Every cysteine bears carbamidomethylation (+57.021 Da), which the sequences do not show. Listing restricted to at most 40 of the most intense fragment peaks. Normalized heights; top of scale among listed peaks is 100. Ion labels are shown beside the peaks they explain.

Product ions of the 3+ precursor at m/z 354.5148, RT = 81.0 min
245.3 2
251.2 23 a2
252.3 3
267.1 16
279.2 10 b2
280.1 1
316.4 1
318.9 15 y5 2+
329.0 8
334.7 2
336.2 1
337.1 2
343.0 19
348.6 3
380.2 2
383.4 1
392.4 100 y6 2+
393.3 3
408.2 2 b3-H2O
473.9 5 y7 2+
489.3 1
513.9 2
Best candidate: DYFFDKVK
How sure: very strong
Alternative assignments: none in contention
Calculated mass: 1060.5229 Da; Precursor mass error: -0.4 ppm; Matched intensity: 70%; Bond coverage: 3 of 7; Order not fixed by the main ion series: F4-K8

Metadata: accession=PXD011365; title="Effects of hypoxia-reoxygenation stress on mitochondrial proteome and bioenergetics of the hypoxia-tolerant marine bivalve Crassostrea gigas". Sample species: Magallana gigas. Sample details: material: gill mitochondria; extract: phosphoprotein-enriched mitochondrial proteins. enzyme=trypsin. Fragmentation technique: CID. Fragments were measured at unit resolution, so match them within 0.5 m/z.